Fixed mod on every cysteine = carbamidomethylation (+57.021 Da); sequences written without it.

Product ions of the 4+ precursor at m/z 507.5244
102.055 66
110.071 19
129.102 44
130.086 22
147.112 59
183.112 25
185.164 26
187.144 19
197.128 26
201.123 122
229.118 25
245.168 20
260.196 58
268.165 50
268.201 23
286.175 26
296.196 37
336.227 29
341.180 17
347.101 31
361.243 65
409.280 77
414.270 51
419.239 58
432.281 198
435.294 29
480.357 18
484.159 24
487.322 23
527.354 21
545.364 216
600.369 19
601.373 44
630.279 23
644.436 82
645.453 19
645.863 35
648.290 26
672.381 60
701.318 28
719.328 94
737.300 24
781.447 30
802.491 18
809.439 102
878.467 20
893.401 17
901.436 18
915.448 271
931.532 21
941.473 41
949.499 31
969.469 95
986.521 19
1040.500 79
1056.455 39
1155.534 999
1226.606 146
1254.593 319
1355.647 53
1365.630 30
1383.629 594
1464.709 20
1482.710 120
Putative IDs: {"VYRPGVHCADVEVIATLK": "99%"}
Modified residues: only the fixed ones
Chemical formula: C90H147N25O26S
Calculated monoisotopic mass: 2026.0670 Da
Explained intensity: 65%
Protein: Chemokine subfamily B Cys-X-Cys (Ppbp, Q9EQI5)
Taxon: Mus musculus
Neutral mass: 2026.068 Da
Residues the ladder does not order: V1-R3, P4-V6
Fragment matches: [(147.112, "y1"), (260.196, "y2"), (361.243, "y3"), (432.281, "y4"), (545.364, "y5"), (644.436, "y6"), (419.239, "b3"), (672.381, "b6"), (809.439, "b7"), (969.469, "b8"), (1040.500, "b9"), (1155.534, "b10"), (1254.593, "b11"), (1482.710, "b13"), (129.102, "y1-H2O"), (130.086, "y1-NH3"), (414.270, "y4-H2O"), (527.354, "y5-H2O"), (1365.630, "b12-H2O"), (1464.709, "b13-H2O"), (781.447, "a7"), (941.473, "a8"), (1226.606, "a11"), (201.123, "VE-CO internal"), (229.118, "VE internal"), (268.165, "IAT-H2O internal"), (286.175, "IAT internal"), (347.101, "CAD internal"), (484.159, "HCAD internal"), (102.055, "Imm-E"), (110.071, "Imm-H")]

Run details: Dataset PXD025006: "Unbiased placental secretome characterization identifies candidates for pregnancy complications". The sample under study is from Mus musculus. Digestion enzyme: trypsin. Measured on Q Exactive.